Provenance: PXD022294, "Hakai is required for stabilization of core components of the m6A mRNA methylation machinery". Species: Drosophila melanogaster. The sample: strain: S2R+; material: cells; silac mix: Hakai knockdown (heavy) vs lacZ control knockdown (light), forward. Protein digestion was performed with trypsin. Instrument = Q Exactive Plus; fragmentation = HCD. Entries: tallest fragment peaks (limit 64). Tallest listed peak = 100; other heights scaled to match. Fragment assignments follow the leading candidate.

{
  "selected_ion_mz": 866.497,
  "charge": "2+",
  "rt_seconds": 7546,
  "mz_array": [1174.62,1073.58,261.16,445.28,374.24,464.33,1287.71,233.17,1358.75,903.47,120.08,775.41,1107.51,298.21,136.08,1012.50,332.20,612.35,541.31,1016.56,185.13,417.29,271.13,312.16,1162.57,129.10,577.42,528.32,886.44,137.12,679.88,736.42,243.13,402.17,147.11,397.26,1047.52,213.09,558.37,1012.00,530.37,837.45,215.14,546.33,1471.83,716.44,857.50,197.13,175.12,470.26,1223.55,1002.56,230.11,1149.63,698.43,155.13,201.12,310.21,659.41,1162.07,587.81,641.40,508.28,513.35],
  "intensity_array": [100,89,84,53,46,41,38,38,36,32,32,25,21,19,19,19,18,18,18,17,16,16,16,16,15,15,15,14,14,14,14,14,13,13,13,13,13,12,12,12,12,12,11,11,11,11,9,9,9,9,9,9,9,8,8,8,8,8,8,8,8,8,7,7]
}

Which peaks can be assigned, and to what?
y1+ 147.11
y3+ 397.26
y5+ 541.31
y6+ 612.35
y7+ 775.41
y8+ 903.47
y9+ 1016.56
y10+ 1073.58
y11+ 1174.62
y11++ 587.81
y12+ 1287.71
y13+ 1358.75
y13++ 679.88
y14+ 1471.83
y14++ 736.42
b2+ 261.16
b3+ 374.24
b4+ 445.28
b5+ 558.37
b6+ 659.41
b7+ 716.44
y1-H2O+ 129.10
y8-NH3+ 886.44
b6-H2O+ 641.40
b7-H2O+ 698.43
a2+ 233.17
a4+ 417.29
a5+ 530.37
parent-H2O++ 857.50
int. IA 185.13
int. LT-H2O 197.13
int. LT 215.14
int. IAL 298.21
int. FIA 332.20
imm(F) 120.08
imm(Y) 136.08

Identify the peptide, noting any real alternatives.
LFIALTGIQYAGSHLK [0.99]

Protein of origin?
Very long-chain specific acyl-CoA dehydrogenase, mitochondrial (CG7461-RB, C9QPI7), residues 460 to 475; it is shared, with other genes numbering 1.

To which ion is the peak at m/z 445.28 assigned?
mz=445.28; ion=b4+; description=the first 4 residues (LFIA), charge 1+